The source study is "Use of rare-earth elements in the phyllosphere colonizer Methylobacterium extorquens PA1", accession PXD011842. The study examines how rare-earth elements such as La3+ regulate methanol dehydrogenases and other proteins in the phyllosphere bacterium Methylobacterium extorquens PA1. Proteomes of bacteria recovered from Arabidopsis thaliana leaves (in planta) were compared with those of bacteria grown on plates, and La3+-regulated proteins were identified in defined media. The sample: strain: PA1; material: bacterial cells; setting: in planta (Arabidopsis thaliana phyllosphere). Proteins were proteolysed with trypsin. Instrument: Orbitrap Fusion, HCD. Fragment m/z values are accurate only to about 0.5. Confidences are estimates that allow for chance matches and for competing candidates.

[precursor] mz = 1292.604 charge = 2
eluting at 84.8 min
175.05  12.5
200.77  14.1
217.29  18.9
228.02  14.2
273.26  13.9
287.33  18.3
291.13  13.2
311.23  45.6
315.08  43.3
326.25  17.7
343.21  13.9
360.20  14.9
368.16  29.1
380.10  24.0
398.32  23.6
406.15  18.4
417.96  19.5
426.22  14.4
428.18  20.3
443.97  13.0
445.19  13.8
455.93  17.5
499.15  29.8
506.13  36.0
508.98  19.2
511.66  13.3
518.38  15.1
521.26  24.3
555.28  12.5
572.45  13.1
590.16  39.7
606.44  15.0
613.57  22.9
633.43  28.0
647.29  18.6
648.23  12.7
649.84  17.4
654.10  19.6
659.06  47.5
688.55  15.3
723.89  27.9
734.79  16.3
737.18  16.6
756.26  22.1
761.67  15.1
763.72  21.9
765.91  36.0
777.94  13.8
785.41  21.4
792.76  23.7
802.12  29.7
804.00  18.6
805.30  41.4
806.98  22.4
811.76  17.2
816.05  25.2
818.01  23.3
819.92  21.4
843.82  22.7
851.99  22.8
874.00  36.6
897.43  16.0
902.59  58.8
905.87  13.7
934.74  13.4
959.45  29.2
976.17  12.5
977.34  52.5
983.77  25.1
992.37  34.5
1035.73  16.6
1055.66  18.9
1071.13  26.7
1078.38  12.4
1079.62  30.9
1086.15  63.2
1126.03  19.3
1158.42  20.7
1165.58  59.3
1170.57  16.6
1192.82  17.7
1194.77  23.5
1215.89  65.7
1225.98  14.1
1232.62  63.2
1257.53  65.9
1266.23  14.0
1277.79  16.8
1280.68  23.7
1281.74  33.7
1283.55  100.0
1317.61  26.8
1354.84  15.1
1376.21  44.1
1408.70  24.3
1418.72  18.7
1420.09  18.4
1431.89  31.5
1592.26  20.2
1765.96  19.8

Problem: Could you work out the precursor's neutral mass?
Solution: Result 2583.193 Da; calc: (m/z − 1.00728) × 2.

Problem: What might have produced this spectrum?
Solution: SLQDVYLDELKDSWSANDQMAR
Est. probability: 99%

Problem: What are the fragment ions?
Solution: y1 (175.05) | b3-H2O (311.23) | y3-NH3 (360.20) | b4-H2O (426.22) | b4 (443.97) | y7 (805.30) | y18²⁺ (1071.13) | y9 (1078.38) | y10 (1165.58) | y20²⁺ (1192.82) | y11 (1280.68) | parent-H2O²⁺ (1283.55) | y12 (1408.70) | y15 (1765.96)